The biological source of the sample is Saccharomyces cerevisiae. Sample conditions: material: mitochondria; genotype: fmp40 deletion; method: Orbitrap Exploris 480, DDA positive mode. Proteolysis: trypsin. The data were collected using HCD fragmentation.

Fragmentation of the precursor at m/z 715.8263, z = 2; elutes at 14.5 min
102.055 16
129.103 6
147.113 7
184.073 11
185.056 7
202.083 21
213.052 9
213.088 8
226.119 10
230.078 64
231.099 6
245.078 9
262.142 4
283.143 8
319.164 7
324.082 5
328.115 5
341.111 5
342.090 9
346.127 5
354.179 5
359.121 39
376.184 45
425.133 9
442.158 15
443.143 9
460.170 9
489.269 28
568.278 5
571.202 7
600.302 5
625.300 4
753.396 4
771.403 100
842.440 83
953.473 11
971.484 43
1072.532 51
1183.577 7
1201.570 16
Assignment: NDETEAGPQLGGDK
Confidence: 99%
Molecular formula: C57H91N17O26
Precursor mass error: +4.1 ppm
Explained intensity: 93%
Bond coverage: 10 of 13
From protein: Mitochondrial intermembrane space import and assembly protein 40 (MIA40, P36046)
Location: 116-129
Protein's organism: Saccharomyces cerevisiae
Residues the ladder does not order: N1-D2, G7-Q9
Matched peaks:
imm. E	102.055
y1-H2O	129.103
y1	147.113
a2	202.083
b2-NH3	213.052
internal ET-H2O	213.088
internal PQ	226.119
b2	230.078
internal ET	231.099
internal DE	245.078
y2	262.142
internal GPQ	283.143
y3	319.164
internal DET-H2O	328.115
b3-H2O	341.111
internal DET	346.127
internal AGPQ	354.179
b3	359.121
y4	376.184
b4-H2O	442.158
b4-NH3	443.143
b4	460.170
y5	489.269
internal PQLGGD	568.278
b5-H2O	571.202
y6-NH3	600.302
y8-H2O	753.396
y8	771.403
y9	842.440
y10-H2O	953.473
y10	971.484
y11	1072.532
y12	1201.570